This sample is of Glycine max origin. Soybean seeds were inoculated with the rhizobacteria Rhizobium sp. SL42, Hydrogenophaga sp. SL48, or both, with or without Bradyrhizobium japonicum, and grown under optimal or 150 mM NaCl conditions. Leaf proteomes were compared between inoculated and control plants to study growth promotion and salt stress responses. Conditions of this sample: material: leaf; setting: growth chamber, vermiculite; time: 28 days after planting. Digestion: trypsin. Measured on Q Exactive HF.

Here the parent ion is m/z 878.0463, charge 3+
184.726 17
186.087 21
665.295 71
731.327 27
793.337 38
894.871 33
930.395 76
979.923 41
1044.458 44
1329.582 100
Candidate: EASGSGGQVASGSNNPSTGGHSSGGASGDR
Confidence: 0.60
Neutral mass: 2631.117 Da
Matched peaks: 793.34: y9; 930.40: y10; 894.87: y20²⁺; 979.92: y22²⁺; 186.09: internal GQ